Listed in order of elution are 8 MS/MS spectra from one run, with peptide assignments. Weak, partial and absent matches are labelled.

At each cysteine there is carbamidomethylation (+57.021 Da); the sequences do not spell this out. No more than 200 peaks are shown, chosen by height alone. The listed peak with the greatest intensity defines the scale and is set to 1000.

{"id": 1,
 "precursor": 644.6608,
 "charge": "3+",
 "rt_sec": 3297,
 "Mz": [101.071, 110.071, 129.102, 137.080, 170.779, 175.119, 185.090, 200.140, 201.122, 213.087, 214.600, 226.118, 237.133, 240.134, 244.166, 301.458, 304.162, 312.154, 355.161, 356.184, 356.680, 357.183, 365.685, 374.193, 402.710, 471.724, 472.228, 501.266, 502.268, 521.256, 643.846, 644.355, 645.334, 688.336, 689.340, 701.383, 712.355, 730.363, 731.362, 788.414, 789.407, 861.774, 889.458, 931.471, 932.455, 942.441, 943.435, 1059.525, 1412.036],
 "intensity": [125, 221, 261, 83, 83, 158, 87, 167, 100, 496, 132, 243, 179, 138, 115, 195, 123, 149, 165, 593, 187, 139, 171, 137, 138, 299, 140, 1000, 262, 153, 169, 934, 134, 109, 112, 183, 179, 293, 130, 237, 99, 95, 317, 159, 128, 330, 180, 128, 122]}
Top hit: HVHPTSAPDVTSSLPQEK via the M+2 peak [probable, 90%]
Bonds covered: 8 of 17 | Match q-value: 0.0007
Assignments: 501.266 (y_4), 701.383 (y_6), 788.414 (y_7), 889.458 (y_8), 237.133 (b_2), 374.193 (b_3), 730.363 (b_7), 365.685 (b_7++), 942.441 (b_9), 471.724 (b_9++), 521.256 (b_10++), 129.102 (y_1-H2O), 356.184 (b_3-H2O), 712.355 (b_7-H2O), 356.680 (b_7-H2O++), 185.090 (int(PD-CO)), 201.122 (int(VT)), 213.087 (int(PD)), 226.118 (int(PQ)), 312.154 (int(PDV)), 355.161 (int(PQE)), 101.071 (Q immonium), 110.071 (H immonium), 357.183 (b_7-H2O++ iso1), 472.228 (b_9++ iso1), 502.268 (y_4 iso1), 731.362 (b_7 iso1)

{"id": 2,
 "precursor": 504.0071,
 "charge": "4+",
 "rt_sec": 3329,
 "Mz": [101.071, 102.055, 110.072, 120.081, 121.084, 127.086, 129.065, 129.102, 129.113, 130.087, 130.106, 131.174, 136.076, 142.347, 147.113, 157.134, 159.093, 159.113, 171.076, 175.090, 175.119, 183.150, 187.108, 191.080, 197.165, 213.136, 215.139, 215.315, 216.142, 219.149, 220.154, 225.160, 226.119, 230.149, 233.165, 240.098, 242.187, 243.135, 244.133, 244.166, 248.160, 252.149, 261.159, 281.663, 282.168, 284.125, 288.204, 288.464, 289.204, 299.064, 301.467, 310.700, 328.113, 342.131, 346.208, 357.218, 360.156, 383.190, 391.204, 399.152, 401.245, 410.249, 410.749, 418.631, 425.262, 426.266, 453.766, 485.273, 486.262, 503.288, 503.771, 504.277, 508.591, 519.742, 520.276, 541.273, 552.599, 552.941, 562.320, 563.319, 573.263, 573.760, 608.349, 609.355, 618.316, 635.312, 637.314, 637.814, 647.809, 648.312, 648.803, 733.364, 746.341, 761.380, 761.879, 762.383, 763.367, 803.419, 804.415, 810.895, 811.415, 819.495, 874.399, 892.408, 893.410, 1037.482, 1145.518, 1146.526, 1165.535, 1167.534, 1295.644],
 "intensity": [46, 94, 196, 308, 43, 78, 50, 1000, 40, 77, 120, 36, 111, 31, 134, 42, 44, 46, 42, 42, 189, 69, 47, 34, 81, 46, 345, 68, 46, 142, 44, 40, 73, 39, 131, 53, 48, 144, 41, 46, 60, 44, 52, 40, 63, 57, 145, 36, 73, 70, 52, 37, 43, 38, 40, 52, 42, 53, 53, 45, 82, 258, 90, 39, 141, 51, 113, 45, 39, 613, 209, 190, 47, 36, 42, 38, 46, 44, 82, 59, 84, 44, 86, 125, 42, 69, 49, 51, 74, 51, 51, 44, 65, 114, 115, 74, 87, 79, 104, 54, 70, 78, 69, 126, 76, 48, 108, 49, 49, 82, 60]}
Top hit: IKDPDAVKPEDWDERAK via the M+1 peak [probable, 90%]
Bonds covered: 8 of 16 | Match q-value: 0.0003
Assignments: 147.113 (y_1), 252.149 (y_4++), 618.316 (y_5), 804.415 (y_6), 1145.518 (y_9), 573.263 (y_9++), 637.314 (y_10++), 552.599 (y_14+++), 242.187 (b_2), 357.218 (b_3), 129.102 (y_1-H2O), 130.087 (y_1-NH3), 485.273 (y_4-H2O), 486.262 (y_4-NH3), 225.160 (b_2-NH3), 810.895 (b_14-H2O++), 102.055 (E immonium), 129.113 (R immonium), 159.093 (W immonium), 130.106 (y_1-H2O iso1), 573.760 (y_9++ iso1), 637.814 (y_10++ iso1), 1146.526 (y_9 iso1)

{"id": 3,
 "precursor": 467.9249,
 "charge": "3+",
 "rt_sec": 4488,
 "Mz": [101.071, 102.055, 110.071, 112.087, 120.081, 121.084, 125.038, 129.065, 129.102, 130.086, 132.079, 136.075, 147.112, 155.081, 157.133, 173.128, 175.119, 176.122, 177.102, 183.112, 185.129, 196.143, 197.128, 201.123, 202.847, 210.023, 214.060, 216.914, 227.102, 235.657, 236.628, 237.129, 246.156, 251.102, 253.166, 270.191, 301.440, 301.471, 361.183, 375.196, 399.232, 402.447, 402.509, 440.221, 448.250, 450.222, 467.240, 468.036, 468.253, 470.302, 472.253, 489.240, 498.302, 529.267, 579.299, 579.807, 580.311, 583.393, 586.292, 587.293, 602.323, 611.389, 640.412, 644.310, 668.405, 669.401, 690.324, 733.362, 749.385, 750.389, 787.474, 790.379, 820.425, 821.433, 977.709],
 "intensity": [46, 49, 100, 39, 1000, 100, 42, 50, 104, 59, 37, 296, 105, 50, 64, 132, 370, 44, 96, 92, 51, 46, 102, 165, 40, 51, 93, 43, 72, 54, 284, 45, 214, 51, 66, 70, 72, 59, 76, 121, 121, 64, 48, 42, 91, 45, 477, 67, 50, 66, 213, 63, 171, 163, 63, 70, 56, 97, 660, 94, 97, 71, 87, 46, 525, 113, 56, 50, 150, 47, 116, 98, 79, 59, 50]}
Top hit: IREVLGFGGPEAR via the M+1 peak [confident, 99%]
Bonds covered: 11 of 12 | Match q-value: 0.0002
Assignments: 175.119 (y_1), 246.156 (y_2), 375.196 (y_3), 472.253 (y_4), 236.628 (y_4++), 529.267 (y_5), 586.292 (y_6), 733.362 (y_7), 790.379 (y_8), 270.191 (b_2), 399.232 (b_3), 498.302 (b_4), 611.389 (b_5), 668.405 (b_6), 253.166 (b_2-NH3), 583.393 (a_5), 640.412 (a_6), 155.081 (int(GP)), 227.102 (int(PE)), 102.055 (E immonium), 112.087 (R-NH3 immonium), 120.081 (F immonium), 121.084 (F immonium iso1), 176.122 (y_1 iso1), 237.129 (y_4++ iso1), 587.293 (y_6 iso1)

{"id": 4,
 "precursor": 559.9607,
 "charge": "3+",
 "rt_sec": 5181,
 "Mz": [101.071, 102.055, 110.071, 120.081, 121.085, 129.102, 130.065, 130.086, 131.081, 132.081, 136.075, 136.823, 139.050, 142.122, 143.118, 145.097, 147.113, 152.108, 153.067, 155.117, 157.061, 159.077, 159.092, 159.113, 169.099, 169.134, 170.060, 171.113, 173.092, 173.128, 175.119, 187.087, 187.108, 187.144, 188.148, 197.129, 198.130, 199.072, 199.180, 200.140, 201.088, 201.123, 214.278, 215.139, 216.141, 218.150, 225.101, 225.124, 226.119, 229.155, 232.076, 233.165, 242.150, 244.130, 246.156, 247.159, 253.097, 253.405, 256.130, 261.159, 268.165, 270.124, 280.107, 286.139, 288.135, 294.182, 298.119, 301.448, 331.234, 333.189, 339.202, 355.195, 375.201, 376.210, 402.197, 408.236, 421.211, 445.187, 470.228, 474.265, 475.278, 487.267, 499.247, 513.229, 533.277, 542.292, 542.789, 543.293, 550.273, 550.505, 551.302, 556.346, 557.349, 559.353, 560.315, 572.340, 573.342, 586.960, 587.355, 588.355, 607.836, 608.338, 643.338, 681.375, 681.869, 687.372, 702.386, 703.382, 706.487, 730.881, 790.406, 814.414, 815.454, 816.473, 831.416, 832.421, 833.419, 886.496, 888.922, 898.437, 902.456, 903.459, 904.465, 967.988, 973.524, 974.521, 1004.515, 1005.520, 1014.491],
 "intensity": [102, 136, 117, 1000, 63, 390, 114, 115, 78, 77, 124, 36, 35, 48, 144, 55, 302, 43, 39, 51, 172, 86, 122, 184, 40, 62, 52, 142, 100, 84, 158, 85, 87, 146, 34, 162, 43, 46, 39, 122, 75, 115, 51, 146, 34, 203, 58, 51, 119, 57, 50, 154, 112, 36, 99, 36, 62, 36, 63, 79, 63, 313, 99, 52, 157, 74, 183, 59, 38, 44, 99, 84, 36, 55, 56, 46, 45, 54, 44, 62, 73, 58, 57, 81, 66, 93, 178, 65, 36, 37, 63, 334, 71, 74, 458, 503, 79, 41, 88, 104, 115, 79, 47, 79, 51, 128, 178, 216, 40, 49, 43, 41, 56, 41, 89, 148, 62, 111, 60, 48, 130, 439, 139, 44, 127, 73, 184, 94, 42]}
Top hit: EWFLQSAKDPSAVAK via the M+1 peak [confident, 99%]
Bonds covered: 12 of 14 | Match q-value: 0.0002
Assignments: 147.113 (y_1), 218.150 (y_2), 159.113 (y_3++), 475.278 (y_5), 572.340 (y_6), 687.372 (y_7), 815.454 (y_8), 408.236 (y_8++), 886.496 (y_9), 973.524 (y_10), 487.267 (y_10++), 551.302 (y_11++), 607.836 (y_12++), 681.375 (y_13++), 129.102 (y_1-H2O), 130.086 (y_1-NH3), 200.140 (y_2-H2O), 201.123 (y_2-NH3), 542.292 (y_11-H2O++), 542.789 (y_11-NH3++), 298.119 (b_2-H2O), 445.187 (b_3-H2O), 102.055 (a_1), 288.135 (a_2), 242.150 (int(AVA)), 256.130 (int(PSA)), 355.195 (int(PSAV)), 402.197 (int(SAKD)), 101.071 (Q immonium), 120.081 (F immonium), 159.092 (W immonium), 121.085 (F immonium iso1), 543.293 (y_11-NH3++ iso1), 573.342 (y_6 iso1), 608.338 (y_12++ iso1), 974.521 (y_10 iso1)

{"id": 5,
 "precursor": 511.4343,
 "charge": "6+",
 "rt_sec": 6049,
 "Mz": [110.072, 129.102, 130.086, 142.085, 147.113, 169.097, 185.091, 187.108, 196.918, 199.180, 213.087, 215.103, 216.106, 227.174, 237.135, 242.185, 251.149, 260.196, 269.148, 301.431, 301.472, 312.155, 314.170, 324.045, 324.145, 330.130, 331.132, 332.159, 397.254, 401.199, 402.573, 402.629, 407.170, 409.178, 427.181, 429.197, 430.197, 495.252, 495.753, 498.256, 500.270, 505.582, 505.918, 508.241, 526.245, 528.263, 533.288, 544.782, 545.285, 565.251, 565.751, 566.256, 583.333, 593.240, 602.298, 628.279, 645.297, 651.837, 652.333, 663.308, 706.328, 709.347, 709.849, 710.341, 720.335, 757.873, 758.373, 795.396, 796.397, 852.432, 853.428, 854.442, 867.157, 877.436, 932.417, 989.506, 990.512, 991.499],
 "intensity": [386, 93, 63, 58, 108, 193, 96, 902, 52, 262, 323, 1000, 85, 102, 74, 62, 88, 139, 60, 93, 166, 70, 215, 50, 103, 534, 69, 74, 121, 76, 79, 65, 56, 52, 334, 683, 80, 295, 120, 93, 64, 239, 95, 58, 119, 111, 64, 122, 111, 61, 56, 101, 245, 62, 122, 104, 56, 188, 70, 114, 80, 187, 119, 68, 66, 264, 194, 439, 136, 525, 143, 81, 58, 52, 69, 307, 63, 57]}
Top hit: GPEIDIKGPKVDIDAPDVDVHGPDWHLK via the M+1 peak [probable, 90%]
Bonds covered: 11 of 27 | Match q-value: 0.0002
Assignments: 147.113 (y_1), 260.196 (y_2), 397.254 (y_3), 583.333 (y_4), 852.432 (y_7), 989.506 (y_8), 495.252 (y_8++), 544.782 (y_9++), 602.298 (y_10++), 651.837 (y_11++), 709.347 (y_12++), 757.873 (y_13++), 505.582 (y_13+++), 129.102 (y_1-H2O), 130.086 (y_1-NH3), 242.185 (y_2-H2O), 312.155 (int(PDV)), 314.170 (int(VDV)), 330.130 (int(DVD)), 427.181 (int(PDVD)), 429.197 (int(DVDV)), 663.308 (int(PDVDVH)), 110.072 (H immonium), 331.132 (int(DVD) iso1), 430.197 (int(DVDV) iso1), 495.753 (y_8++ iso1), 505.918 (y_13+++ iso1), 545.285 (y_9++ iso1), 709.849 (y_12++ iso1), 758.373 (y_13++ iso1), 853.428 (y_7 iso1), 990.512 (y_8 iso1)

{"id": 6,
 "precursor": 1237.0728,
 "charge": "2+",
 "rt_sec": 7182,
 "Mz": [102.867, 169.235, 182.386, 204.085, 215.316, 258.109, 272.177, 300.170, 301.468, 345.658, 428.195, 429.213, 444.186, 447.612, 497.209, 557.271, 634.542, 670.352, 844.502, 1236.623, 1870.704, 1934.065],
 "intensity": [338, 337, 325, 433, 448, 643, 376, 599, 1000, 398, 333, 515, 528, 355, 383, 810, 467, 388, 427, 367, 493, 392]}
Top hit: IWEQIQPDLYTNDDCVATYK via the M+1 peak [possible, 60%]
Assignments: 300.170 (b_2), 429.213 (b_3), 557.271 (b_4), 670.352 (b_5), 272.177 (a_2), 444.186 (int(WEQ))

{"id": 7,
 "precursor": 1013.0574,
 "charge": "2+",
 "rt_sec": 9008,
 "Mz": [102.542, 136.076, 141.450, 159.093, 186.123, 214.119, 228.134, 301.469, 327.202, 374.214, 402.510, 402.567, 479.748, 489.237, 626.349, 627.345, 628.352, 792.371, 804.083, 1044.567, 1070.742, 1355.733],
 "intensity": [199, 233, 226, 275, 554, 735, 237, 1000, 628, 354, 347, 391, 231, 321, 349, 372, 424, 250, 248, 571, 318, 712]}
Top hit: NVILDNPTLTLEVLDQAR via the M+1 peak [probable, 90%]
Bonds covered: 5 of 17 | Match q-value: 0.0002
Assignments: 374.214 (y_3), 489.237 (y_4), 1044.567 (y_9), 214.119 (b_2), 327.202 (b_3), 186.123 (a_2)

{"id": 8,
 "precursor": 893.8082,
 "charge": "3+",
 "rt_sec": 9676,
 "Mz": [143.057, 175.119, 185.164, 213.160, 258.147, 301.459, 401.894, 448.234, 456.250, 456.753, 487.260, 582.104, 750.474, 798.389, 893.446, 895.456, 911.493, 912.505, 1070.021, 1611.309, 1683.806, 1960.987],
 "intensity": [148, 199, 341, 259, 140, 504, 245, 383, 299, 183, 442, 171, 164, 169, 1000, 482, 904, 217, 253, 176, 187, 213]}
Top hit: LVTLLNTLDRWIDETPPVDQPSR via the M+1 peak [possible, 60%]
Assignments: 175.119 (y_1), 487.260 (y_4), 895.456 (y_8), 448.234 (y_8++), 1070.021 (y_18++), 213.160 (b_2), 185.164 (a_2)

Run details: Biological source: Sus scrofa domesticus. Digest: trypsin. Fragmentation by HCD; spectra measured on Q Exactive HF.